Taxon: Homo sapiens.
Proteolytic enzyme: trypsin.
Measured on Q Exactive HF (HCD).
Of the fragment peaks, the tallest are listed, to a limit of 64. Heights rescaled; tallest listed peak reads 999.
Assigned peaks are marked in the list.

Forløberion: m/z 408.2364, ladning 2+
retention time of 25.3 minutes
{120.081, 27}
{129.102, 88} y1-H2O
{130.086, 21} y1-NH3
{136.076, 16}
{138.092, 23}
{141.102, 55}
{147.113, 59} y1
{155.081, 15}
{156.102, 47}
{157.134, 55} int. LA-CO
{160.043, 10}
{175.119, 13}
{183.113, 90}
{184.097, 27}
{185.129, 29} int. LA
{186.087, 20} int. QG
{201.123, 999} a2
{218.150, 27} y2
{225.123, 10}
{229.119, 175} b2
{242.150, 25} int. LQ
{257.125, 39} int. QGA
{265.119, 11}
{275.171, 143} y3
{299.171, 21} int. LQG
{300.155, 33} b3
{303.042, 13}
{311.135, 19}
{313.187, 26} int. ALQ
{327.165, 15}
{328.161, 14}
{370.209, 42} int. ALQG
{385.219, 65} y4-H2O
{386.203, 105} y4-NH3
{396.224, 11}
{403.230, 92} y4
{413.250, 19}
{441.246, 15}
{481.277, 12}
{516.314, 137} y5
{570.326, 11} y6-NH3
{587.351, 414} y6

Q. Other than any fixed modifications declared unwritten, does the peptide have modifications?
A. No, there is none to report.

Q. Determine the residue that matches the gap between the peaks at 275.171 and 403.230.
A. The residue matching the gap of 128.059 is glutamine (Q), residue mass 128.059.

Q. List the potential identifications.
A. DLALQGAK (0.99)

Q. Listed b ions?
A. b2 and b3.

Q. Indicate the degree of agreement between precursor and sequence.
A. The deviation from the calculated m/z of 408.2347 is +4.1 ppm.